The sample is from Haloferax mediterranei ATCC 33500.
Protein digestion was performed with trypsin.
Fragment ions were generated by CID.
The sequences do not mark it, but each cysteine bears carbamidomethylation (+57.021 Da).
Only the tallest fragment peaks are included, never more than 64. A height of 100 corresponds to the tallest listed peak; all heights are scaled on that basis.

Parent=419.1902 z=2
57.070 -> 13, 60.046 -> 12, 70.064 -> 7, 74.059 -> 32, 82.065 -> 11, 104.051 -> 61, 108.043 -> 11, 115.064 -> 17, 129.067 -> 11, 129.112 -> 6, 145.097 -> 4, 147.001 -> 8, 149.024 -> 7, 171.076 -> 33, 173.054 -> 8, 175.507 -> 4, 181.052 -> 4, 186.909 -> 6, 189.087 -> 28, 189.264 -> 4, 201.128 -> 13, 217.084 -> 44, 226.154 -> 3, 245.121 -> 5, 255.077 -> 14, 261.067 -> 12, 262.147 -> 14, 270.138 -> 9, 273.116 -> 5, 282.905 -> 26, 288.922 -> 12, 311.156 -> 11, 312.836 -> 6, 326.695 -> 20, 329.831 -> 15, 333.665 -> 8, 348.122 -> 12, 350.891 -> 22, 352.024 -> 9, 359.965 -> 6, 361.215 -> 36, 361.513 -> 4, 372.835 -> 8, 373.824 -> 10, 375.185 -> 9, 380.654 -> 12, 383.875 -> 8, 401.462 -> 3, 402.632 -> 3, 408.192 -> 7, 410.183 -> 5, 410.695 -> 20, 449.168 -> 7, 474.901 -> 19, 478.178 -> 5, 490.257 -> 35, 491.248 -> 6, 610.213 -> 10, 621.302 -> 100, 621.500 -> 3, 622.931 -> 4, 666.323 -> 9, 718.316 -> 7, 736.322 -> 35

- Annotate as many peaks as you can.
  262.15 [y2 +SR]; 361.22 [y3 +V]; 490.26 [y4 +E]; 621.30 [y5 +M]; 311.16 [y5²⁺]; 736.32 [y6 +D]; 217.08 [b2 +TD]; 348.12 [b3 +M]; 245.12 [y2-NH3]; 718.32 [y6-H2O]; 74.06 [a1]; 189.09 [a2]; 410.18 [p-H2O²⁺]; 104.05 [immonium M]; 129.11 [immonium R]

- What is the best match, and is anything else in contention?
  TDMEVSR
Estimated confidence: almost certain

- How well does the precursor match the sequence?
  Calculated m/z 419.1922 implies an error of -4.7 ppm.

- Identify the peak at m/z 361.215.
  At m/z 361.215 the ion is y3, which denotes the last 3 residues (VSR), charge 1+.

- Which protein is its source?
  Large ribosomal subunit protein eL39 (rpl39E, I3R0V8), residues 30 to 36.

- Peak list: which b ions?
  b2 and b3.